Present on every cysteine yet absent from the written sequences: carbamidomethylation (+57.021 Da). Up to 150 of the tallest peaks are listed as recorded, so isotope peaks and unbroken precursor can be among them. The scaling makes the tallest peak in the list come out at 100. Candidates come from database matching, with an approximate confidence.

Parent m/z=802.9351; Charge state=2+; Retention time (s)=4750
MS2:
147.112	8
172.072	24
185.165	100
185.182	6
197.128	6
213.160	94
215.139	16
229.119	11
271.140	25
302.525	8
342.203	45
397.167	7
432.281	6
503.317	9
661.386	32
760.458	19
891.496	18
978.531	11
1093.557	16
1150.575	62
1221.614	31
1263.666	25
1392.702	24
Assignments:
y1: 147.112
y4: 432.281
y5: 503.317
y7: 661.386
y8: 760.458
y9: 891.496
y10: 978.531
y11: 1093.557
y12: 1150.575
y13: 1263.666
y14: 1392.702
b2: 213.160
b3: 342.203
a2: 185.165
int. TL-H2O: 197.128
int. TL: 215.139
int. VE: 229.119
Candidates:
- IVELGDSMVSAAATLK (99%)
Monoisotopic mass: 1603.8491 Da | Precursor mass error: +4.1 ppm | Bond coverage: 11 of 15 | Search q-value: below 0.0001

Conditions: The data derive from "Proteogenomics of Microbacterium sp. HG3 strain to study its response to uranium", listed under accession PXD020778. Derived from Microbacterium sp. Experimental condition: strain: HG3. Peptides were generated by digestion with trypsin. The instrument used was Q Exactive HF.